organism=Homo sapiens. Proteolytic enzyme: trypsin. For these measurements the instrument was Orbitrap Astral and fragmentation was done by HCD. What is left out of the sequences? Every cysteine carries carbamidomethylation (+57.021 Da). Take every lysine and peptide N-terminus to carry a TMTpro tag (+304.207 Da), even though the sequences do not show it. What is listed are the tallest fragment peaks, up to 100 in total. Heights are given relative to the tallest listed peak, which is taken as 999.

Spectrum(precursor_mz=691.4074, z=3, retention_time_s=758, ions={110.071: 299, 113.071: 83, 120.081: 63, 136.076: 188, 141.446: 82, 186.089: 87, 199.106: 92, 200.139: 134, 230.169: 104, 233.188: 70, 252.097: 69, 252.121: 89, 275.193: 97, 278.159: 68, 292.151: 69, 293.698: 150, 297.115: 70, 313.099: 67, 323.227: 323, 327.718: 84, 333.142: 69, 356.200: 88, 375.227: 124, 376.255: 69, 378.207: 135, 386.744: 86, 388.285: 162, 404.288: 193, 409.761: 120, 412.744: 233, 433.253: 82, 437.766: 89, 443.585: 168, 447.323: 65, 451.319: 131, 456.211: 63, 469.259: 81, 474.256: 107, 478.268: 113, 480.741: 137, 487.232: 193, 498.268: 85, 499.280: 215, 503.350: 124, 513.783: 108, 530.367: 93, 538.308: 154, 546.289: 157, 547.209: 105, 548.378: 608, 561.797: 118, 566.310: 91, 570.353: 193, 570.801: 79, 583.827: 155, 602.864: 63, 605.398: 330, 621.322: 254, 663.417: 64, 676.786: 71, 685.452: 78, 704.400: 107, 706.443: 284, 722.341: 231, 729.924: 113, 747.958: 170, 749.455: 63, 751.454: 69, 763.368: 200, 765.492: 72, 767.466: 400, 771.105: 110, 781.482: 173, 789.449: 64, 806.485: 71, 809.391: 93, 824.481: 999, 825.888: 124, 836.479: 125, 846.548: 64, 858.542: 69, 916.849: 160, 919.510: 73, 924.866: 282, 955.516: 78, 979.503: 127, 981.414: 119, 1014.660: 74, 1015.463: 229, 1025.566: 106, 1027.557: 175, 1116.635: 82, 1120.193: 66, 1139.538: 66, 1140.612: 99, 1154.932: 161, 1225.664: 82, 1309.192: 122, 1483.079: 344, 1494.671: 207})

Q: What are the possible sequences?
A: VVTYGMANLLTGPK
Confidence: almost certain

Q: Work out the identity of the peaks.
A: 136.076 imm. Y, 404.288 b1, 451.319 y1, 503.350 b2, 530.367 y2-H2O, 548.378 y2, 605.398 y3, 706.443 y4, 749.455 b4-H2O, 767.466 b4, 806.485 b5-H2O, 824.481 b5, 955.516 b6, 1140.612 b8

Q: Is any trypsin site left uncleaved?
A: Zero missed sites.

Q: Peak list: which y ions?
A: y1, y2, y3 and y4.